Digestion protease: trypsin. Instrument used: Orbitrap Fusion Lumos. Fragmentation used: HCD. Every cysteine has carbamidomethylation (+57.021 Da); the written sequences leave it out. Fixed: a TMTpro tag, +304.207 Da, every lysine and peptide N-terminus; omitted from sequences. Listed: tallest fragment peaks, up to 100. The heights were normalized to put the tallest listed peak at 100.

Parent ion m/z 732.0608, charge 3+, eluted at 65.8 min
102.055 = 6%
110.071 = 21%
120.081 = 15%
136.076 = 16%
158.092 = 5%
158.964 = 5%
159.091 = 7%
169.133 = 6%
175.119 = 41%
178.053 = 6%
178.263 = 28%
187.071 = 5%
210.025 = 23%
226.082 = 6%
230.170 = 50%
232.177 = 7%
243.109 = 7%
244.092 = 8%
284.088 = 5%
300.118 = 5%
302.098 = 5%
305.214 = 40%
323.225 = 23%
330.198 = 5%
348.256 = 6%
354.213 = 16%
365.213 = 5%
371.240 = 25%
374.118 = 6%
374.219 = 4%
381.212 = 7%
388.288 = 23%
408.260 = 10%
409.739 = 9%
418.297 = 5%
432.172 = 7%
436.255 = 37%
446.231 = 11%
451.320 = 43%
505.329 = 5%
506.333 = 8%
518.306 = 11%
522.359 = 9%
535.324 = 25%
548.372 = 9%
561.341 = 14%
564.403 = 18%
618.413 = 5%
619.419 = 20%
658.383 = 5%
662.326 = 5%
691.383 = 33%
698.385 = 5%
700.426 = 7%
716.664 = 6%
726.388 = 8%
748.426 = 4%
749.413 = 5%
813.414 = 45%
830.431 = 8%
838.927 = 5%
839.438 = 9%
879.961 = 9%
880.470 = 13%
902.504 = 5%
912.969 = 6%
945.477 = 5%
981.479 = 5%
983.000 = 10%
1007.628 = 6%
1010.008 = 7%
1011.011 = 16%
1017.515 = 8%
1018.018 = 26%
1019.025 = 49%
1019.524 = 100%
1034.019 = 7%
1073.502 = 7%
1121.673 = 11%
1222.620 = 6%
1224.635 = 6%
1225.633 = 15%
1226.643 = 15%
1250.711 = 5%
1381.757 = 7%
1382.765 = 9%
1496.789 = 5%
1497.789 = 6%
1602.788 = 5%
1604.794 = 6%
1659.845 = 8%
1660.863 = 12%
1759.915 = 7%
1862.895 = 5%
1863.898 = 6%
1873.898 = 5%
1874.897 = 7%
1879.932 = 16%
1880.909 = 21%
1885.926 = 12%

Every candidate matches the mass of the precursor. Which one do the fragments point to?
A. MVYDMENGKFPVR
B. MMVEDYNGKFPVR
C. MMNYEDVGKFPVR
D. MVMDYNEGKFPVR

The peptide is MVYDMENGKFPVR (A). b and y ions that find a matching peak: 19 for A, 10 for B, 7 for C and 11 for D.

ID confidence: confident
Annotation: [(175.119, "y1 +R"), (371.240, "y3 +PV"), (518.306, "y4 +F"), (1007.628, "y6 +GK"), (1121.673, "y7 +N"), (561.341, "y7(2+)"), (1250.711, "y8 +E"), (1381.757, "y9 +M"), (691.383, "y9(2+)"), (1496.789, "y10 +D"), (1659.845, "y11 +Y"), (830.431, "y11(2+)"), (879.961, "y12(2+) +V"), (436.255, "b1 +M"), (535.324, "b2 +V"), (698.385, "b3 +Y"), (813.414, "b4 +D"), (1073.502, "b6 +ME"), (838.927, "b9(2+) +NGK"), (158.092, "y1-NH3"), (354.213, "y3-NH3"), (408.260, "a1"), (726.388, "precursor-NH3(3+)"), (102.055, "imm. E"), (120.081, "imm. F"), (136.076, "imm. Y"), (305.214, "tag ion"), (880.470, "y12(2+) M+1"), (1382.765, "y9 M+1"), (1497.789, "y10 M+1")]